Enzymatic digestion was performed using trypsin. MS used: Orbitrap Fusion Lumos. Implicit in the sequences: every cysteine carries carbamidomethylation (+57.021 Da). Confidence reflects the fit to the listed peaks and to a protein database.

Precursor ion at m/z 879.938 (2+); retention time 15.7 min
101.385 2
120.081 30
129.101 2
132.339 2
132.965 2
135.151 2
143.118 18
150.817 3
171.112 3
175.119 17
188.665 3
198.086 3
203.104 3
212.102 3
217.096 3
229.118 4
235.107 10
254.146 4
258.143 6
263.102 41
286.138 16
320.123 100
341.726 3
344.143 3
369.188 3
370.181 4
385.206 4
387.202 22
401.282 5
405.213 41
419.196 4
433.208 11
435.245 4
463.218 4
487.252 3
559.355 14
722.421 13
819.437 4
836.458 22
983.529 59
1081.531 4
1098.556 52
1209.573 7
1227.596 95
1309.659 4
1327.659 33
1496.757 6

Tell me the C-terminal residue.
Arginine (R).

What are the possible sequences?
1. FDGIVEDFNYGTLLR	very high, 99%

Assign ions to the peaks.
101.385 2 ?
120.081 30 F immonium
129.101 2 ?
132.339 2 ?
132.965 2 ?
135.151 2 ?
143.118 18 internal GI-CO
150.817 3 ?
171.112 3 internal GI
175.119 17 y1
188.665 3 ?
198.086 3 ?
203.104 3 ?
212.102 3 ?
217.096 3 ?
229.118 4 internal VE
235.107 10 a2
254.146 4 ?
258.143 6 ?
263.102 41 b2
286.138 16 internal DGI
320.123 100 b3
341.726 3 ?
344.143 3 internal VED
369.188 3 ?
370.181 4 ?
385.206 4 internal DGIV
387.202 22 ?
401.282 5 y3
405.213 41 a4
419.196 4 ?
433.208 11 b4
435.245 4 ?
463.218 4 ?
487.252 3 ?
559.355 14 y5
722.421 13 y6
819.437 4 y7-NH3
836.458 22 y7
983.529 59 y8
1081.531 4 y9-NH3
1098.556 52 y9
1209.573 7 y10-H2O
1227.596 95 y10
1309.659 4 ?
1327.659 33 ?
1496.757 6 y13

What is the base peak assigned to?
The peak at m/z 320.123 is assigned to b3, which represents the first 3 residues (FDG), charge 1+.

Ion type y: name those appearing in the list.
y1, y3, y5, y6, y7, y8, y9, y10 and y13.

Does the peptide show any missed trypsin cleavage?
None present.